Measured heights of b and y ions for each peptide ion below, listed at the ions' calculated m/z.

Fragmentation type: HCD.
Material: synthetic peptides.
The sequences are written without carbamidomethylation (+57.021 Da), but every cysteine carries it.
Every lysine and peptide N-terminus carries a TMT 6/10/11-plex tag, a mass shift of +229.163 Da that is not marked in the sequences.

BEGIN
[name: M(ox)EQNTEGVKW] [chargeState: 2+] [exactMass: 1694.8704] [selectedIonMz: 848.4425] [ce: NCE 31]
Ion m/z  I(rel)  assignment
377.206  21  b1
506.248  21  b2
562.355  90  y2
634.307  15  b3
661.423  13  y3
718.445  100  y4
746.398  81  b9(2+)
748.350  10  b4
847.488  50  y5
948.535  38  y6
978.440  23  b6
1035.461  12  b7
1062.578  42  y7
1134.530  19  b8
1190.637  40  y8
1319.679  44  y9
END

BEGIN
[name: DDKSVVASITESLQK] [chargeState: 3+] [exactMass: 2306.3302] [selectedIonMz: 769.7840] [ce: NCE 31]
Ion m/z  I(rel)  assignment
376.276  35  y1
452.761  4  b4(2+)
460.224  9  b2
502.295  17  b5(2+)
504.334  30  y2
551.829  26  b6(2+)
587.348  26  b7(2+)
617.418  13  y3
630.864  48  b8(2+)
687.406  100  b9(2+)
704.450  26  y4
737.930  26  b10(2+)
802.451  30  b11(2+)
833.493  17  y5
845.967  22  b12(2+)
902.509  13  b13(2+)
924.564  4  y13(2+)
934.541  39  y6
966.538  13  b14(2+)
1047.625  9  y7
1134.657  13  y8
1205.694  9  y9
1260.720  4  b8
1304.762  4  y10
1373.804  9  b9
END

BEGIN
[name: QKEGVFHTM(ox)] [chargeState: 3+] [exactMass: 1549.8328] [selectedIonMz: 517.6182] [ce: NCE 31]
Ion m/z  I(rel)  assignment
120.081  3  imm. F
166.053  8  y1
267.101  22  y2
404.160  3  y3
422.768  4  b3(2+)
451.279  5  b4(2+)
500.813  33  b5(2+)
574.347  100  b6(2+)
642.877  33  b7(2+)
693.401  3  b8(2+)
1000.619  3  b5
1147.688  6  b6
END

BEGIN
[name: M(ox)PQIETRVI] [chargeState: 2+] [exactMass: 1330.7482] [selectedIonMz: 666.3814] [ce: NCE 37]
Ion m/z  I(rel)  assignment
132.102  3  y1
231.170  11  y2
377.206  46  b1
387.271  6  y3
478.282  5  y8(2+)
488.319  71  y4
551.300  14  b7(2+)
602.317  10  b3
617.362  8  y5
715.401  8  b4
730.446  11  y6
844.444  13  b5
858.504  4  y7
955.557  100  y8
END

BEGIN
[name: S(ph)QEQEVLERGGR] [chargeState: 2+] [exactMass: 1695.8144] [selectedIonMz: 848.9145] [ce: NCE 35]
Ion m/z  I(rel)  assignment
175.119  56  y1
232.140  12  y2
289.162  94  y3
397.169  20  b1
445.263  100  y4
522.283  13  y9(2+)
574.306  41  y5
650.834  19  y11(2+)
687.390  20  y6
786.458  42  y7
911.371  9  b5
1043.559  33  y9
1172.602  19  y10
1408.667  30  b9
END

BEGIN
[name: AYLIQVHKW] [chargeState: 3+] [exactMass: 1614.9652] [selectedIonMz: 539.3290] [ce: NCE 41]
Ion m/z  I(rel)  assignment
205.097  2  y1
301.207  14  b1
350.211  7  y3(2+)
464.271  58  b2
562.355  43  y2
577.355  100  b3
690.439  45  b4
699.414  24  y3
798.482  7  y4
818.497  33  b5
917.566  7  b6
926.541  3  y5
END

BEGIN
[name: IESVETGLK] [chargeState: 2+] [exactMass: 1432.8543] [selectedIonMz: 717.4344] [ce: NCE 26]
Ion m/z  I(rel)  assignment
343.254  100  b1
376.276  72  y1
472.297  86  b2
489.360  16  y2
546.381  42  y3
559.329  38  b3
647.429  77  y4
658.397  47  b4
776.472  60  y5
787.440  71  b5
875.540  24  y6
888.488  29  b6
945.509  24  b7
962.572  83  y7
1058.593  39  b8
1091.615  91  y8
END

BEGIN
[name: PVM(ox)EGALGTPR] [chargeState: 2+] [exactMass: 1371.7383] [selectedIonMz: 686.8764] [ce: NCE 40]
Ion m/z  I(rel)  assignment
175.119  57  y1
272.172  100  y2
327.223  13  b1
373.219  10  y3
426.291  80  b2
430.241  23  y4
543.325  11  y5
573.327  7  b3
614.362  10  y6
671.383  79  y7
759.391  13  b5
800.426  33  y8
830.428  23  b6
943.512  5  b7
1000.534  7  b8
END

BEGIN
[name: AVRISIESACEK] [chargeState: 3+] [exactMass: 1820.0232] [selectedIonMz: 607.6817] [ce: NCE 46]
Ion m/z  I(rel)  assignment
278.692  24  b3(2+)
301.207  52  b1
376.276  100  y1
378.750  21  b5(2+)
400.276  57  b2
499.813  26  b7(2+)
505.318  42  y2
543.329  16  b8(2+)
556.377  11  b3
578.848  6  b9(2+)
665.349  28  y3
736.386  17  y4
756.493  6  b5
823.418  20  y5
869.577  5  b6
952.461  12  y6
998.620  8  b7
1085.652  9  b8
1152.577  6  y8
1156.689  5  b9
END

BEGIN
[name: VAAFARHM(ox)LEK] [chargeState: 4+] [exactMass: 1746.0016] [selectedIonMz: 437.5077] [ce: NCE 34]
Ion m/z  I(rel)  assignment
309.705  2  y3(2+)
328.198  18  b7(3+)
329.239  17  b1
376.276  69  y1
377.216  27  y7(3+)
383.223  2  y4(2+)
400.276  43  b2
414.904  4  b9(3+)
423.263  46  b6(2+)
426.239  5  y8(3+)
451.752  3  y5(2+)
457.918  4  b10(3+)
471.313  48  b3
491.793  100  b7(2+)
505.318  70  y2
529.803  7  y6(2+)
565.321  44  y7(2+)
618.402  18  y3
621.853  2  b9(2+)
638.855  11  y8(2+)
674.374  2  y9(2+)
689.418  2  b5
709.892  2  y10(2+)
845.519  2  b6
END

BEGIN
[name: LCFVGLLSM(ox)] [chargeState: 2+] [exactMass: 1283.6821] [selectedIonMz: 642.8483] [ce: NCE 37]
Ion m/z  I(rel)  assignment
166.053  33  y1
253.085  42  y2
343.254  7  b1
366.169  3  y3
503.285  15  b2
650.353  29  b3
749.422  24  b4
806.443  100  b5
919.527  57  b6
1032.611  11  b7
1119.643  2  b8
END

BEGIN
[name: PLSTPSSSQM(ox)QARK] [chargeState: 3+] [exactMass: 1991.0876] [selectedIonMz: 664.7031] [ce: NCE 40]
Ion m/z  I(rel)  assignment
266.692  2  y2(2+)
302.211  8  y3(2+)
327.223  6  b1
366.240  22  y4(2+)
376.276  66  y1
440.307  52  b2
527.339  58  b3
532.377  4  y2
547.303  2  y7(2+)
603.414  4  y3
628.387  100  b4
682.861  6  y10(2+)
731.473  10  y4
733.385  3  y11(2+)
776.901  14  y12(2+)
812.472  23  b6
899.504  23  b7
986.536  16  b8
1114.594  14  b9
1364.715  9  y10
1616.826  15  b13
END

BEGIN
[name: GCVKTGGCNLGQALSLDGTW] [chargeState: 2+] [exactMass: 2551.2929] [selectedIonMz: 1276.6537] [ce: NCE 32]
Ion m/z  I(rel)  assignment
205.097  7  y1
287.192  3  b1
306.145  7  y2
447.222  4  b2
478.193  2  y4
546.291  5  b3
591.277  3  y5
678.309  3  y6
753.402  23  b10(2+)
781.913  21  b11(2+)
791.393  4  y7
845.942  71  b12(2+)
881.461  100  b13(2+)
903.549  14  b4
938.003  68  b14(2+)
981.519  40  b15(2+)
1004.596  8  b5
1038.061  9  b16(2+)
1047.510  3  y10
1061.618  4  b6
1095.574  59  b17(2+)
1118.639  3  b7
1124.085  11  b18(2+)
1160.595  7  y11
1278.670  3  b8
1392.713  4  b9
1505.797  5  b10
1562.818  3  b11
1690.877  3  b12
END